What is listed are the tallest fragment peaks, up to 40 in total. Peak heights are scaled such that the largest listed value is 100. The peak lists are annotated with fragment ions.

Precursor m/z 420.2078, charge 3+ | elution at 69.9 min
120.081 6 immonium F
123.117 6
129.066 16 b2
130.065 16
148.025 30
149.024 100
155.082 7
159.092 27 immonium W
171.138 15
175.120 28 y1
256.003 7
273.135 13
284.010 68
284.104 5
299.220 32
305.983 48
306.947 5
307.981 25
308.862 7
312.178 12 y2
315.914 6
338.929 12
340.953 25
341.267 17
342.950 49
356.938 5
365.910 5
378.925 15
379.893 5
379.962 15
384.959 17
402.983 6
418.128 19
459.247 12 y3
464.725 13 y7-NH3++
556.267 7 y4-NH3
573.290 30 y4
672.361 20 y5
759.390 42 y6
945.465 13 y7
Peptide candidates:
1. AGANWSVNFHR: confident
Modifications: none
Precursor error: +1.0 ppm
Bonds covered: 8 of 10
Protein: Fizzy-related protein homolog (FZR1, Q9UM11)
Residues: 53-63
Species: Homo sapiens
Precursor neutral mass: 1257.602 Da
Residues the ladder does not order: A1-G2, A3-N4

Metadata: The sample was sourced from Homo sapiens. Digestion of the proteins employed trypsin. Spectra were acquired by HCD fragmentation.